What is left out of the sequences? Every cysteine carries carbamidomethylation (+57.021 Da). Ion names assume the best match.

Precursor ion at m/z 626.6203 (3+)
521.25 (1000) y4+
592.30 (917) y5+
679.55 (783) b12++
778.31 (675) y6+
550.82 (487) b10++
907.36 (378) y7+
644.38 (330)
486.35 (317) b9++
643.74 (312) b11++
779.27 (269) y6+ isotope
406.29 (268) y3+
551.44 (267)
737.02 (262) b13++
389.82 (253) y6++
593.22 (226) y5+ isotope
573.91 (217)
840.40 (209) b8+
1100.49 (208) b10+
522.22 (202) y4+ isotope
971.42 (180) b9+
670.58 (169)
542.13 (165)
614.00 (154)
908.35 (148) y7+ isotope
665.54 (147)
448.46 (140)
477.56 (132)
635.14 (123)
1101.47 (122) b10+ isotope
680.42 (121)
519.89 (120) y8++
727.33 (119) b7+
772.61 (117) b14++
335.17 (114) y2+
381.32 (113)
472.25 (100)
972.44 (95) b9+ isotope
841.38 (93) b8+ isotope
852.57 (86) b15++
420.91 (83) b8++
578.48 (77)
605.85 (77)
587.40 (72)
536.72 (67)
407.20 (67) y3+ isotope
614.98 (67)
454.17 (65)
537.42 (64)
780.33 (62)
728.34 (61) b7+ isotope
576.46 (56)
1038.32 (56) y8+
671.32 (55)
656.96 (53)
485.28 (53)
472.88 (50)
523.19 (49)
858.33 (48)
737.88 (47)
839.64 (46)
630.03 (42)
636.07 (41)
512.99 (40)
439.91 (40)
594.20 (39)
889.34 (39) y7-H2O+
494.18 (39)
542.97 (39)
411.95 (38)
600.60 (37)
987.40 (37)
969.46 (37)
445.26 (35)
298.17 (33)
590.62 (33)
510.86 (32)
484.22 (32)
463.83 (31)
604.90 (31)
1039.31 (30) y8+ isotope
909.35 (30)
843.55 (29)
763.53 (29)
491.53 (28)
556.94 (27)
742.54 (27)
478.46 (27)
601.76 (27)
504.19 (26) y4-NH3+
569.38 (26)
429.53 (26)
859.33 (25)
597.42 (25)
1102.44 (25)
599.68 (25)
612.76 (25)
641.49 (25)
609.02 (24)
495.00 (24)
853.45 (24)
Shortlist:
#1 LSGHFGQLMEWADACR, 99%
Modifications: only the fixed ones
Formula: C81H120N24O24S2
Calculated monoisotopic mass: 1876.8349 Da
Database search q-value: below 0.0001

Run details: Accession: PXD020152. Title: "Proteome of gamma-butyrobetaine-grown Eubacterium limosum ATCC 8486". The sample comes from Eubacterium limosum. Sample details: strain: ATCC 8486; genome: CP019962.1; material: cells; treatment: gamma-butyrobetaine as growth substrate; dose: 50 mM; medium: defined anaerobic low salt medium. Proteolysis: trypsin. For these measurements the instrument was Orbitrap Fusion. Expect fragment mass errors of up to 0.5 m/z.